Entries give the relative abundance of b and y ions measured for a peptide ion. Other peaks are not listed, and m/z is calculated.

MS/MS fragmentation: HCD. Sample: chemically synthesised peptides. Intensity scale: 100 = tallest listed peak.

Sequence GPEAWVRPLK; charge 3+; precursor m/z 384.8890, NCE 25
147.113 20 y1
155.081 47 b2
257.179 2 y4(2+)
260.197 2 y2
284.124 10 b3
306.713 5 y5(2+)
355.161 3 b4
357.250 12 y3
398.709 3 b7(2+)
399.753 38 y6(2+)
435.271 66 y7(2+)
447.235 2 b8(2+)
499.793 100 y8(2+)
503.777 2 b9(2+)
513.351 24 y4
541.241 1 b5
548.319 12 y9(2+)
612.419 34 y5
796.410 1 b7
798.498 19 y6
869.536 4 y7
998.578 1 y8

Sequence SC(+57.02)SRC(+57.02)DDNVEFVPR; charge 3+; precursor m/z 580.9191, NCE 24
175.119 2 y1
186.124 1 y3(2+)
248.070 6 b2
259.658 2 y4(2+)
272.172 17 y2
324.179 2 y5(2+)
371.240 13 y3
373.713 4 y6(2+)
383.634 1 b6(2+)
430.735 1 y7(2+)
441.147 5 b7(2+)
491.203 2 b4
498.169 39 b8(2+)
518.309 65 y4
547.703 35 b9(2+)
612.224 12 b10(2+)
647.351 100 y5
651.234 1 b5
685.759 3 b11(2+)
703.828 1 y11(2+)
735.293 1 b12(2+)
746.420 10 y6
747.344 15 y12(2+)
766.261 2 b6
827.359 1 y13(2+)
860.462 2 y7
881.288 7 b7
975.489 1 y8
995.331 28 b8
1094.399 8 b9
1223.442 2 b10

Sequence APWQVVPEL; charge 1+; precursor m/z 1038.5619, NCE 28
169.097 3 b2
261.145 1 y2
355.176 7 b3
358.197 13 y3
457.266 6 y4
483.235 32 b4
556.334 1 y5
582.303 79 b5
681.372 100 b6
684.393 1 y6
778.425 2 b7
870.472 1 y7
907.467 2 b8
967.525 1 y8

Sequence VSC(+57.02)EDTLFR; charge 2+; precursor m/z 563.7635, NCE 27
175.119 11 y1
187.108 33 b2
322.187 16 y2
347.138 3 b3
435.271 10 y3
470.713 100 y7(2+)
476.181 4 b4
514.229 51 y8(2+)
536.319 20 y4
591.208 3 b5
651.346 51 y5
692.256 1 b6
780.389 67 y6
805.340 1 b7
940.419 77 y7
952.408 1 b8
1027.451 67 y8

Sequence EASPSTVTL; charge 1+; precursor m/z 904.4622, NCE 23
288.119 2 b3
433.266 2 y4
573.251 13 b6
617.350 82 y6
672.320 100 b7
704.383 26 y7
773.368 29 b8

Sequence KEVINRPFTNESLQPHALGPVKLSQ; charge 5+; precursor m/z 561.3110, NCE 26
147.076 59 y1
234.108 15 y2
258.145 3 b2
336.208 24 y6(2+)
347.193 5 y3
357.213 7 b3
364.719 4 y7(2+)
370.724 7 b6(2+)
419.251 7 b7(2+)
443.570 4 b11(3+)
475.287 24 y4
492.785 23 b8(2+)
525.309 18 y10(2+)
543.309 31 b9(2+)
573.835 91 y11(2+)
600.330 100 b10(2+)
630.999 5 b16(3+)
637.864 33 y12(2+)
654.678 10 b17(3+)
664.852 81 b11(2+)
671.409 9 y6
692.373 12 b18(3+)
694.406 45 y13(2+)
708.367 54 b12(2+)
711.380 59 b19(3+)
728.430 17 y7
737.922 40 y14(2+)
764.910 20 b13(2+)
776.753 7 b21(3+)
841.514 9 y8
912.551 6 y9

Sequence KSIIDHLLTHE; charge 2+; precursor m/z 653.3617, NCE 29
148.060 10 y1
216.134 16 b2
285.119 100 y2
329.218 21 b3
347.698 1 b6(2+)
375.201 4 y6(2+)
386.167 58 y3
404.240 2 b7(2+)
432.714 3 y7(2+)
442.302 15 b4
460.782 2 b8(2+)
489.256 7 y8(2+)
499.251 26 y4
511.306 6 b9(2+)
545.798 27 y9(2+)
557.329 41 b5
579.835 58 b10(2+)
589.314 55 y10(2+)
612.335 18 y5
694.388 12 b6
749.394 33 y6
807.472 15 b7
864.421 30 y7
920.556 20 b8
977.505 24 y8
1021.604 23 b9
1090.589 12 y9
1158.663 1 b10
1177.621 22 y10

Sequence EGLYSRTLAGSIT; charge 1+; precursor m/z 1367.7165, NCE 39
187.071 66 b2
300.155 100 b3
463.219 16 b4
706.352 41 b6
807.400 13 b7
818.473 8 y8
905.505 8 y9
920.484 8 b8
1068.568 8 y10
1135.574 23 b11
1238.674 21 y12
1248.658 24 b12

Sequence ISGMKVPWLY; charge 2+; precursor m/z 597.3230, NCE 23
182.081 52 y1
201.123 29 b2
258.145 2 b3
295.165 37 y2
357.204 2 b7(2+)
389.185 3 b4
450.244 28 b8(2+)
481.245 2 y3
497.265 1 y8(2+)
506.786 99 b9(2+)
517.280 4 b5
540.781 1 y9(2+)
578.297 27 y4
616.349 32 b6
677.366 4 y5
713.401 4 b7
805.461 9 y6
899.481 100 b8
936.501 3 y7
993.523 44 y8
1012.565 67 b9
1080.555 32 y9

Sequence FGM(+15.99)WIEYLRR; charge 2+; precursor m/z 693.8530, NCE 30
175.119 100 y1
205.097 20 b2
352.133 31 b3
518.290 23 y7(2+)
591.808 8 y8(2+)
607.367 41 y4
620.319 17 y9(2+)
736.410 21 y5
1035.573 8 y7
1212.587 19 b9

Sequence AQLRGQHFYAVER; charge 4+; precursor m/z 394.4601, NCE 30
175.119 40 y1
200.103 9 b2
304.162 28 y2
396.217 24 b7(2+)
403.230 35 y3
459.246 23 y11(3+)
461.233 9 y7(2+)
469.751 17 b8(2+)
474.267 92 y4
501.932 12 y12(3+)
551.283 7 b9(2+)
586.802 2 b10(2+)
637.330 100 y5
654.368 9 b6
784.399 39 y6
791.427 11 b7

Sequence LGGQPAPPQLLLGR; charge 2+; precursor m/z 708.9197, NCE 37
171.113 29 b2
175.119 4 y1
228.134 9 b3
232.140 8 y2
345.224 7 y3
356.193 13 b4
398.756 14 y7(2+)
447.282 62 y8(2+)
453.246 2 b5
458.309 7 y4
482.801 1 y9(2+)
524.283 3 b6
531.327 1 y10(2+)
571.393 7 y5
699.451 4 y6
796.504 21 y7
893.557 78 y8
959.531 1 b10
964.594 13 y9
1061.647 100 y10
1246.727 1 y12
1303.748 1 y13

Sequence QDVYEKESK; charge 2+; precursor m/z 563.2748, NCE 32
147.113 100 y1
234.145 64 y2
363.187 21 y3
392.198 31 y6(2+)
491.282 32 y4
499.245 67 y8(2+)
620.325 56 y5
783.388 73 y6
882.457 20 y7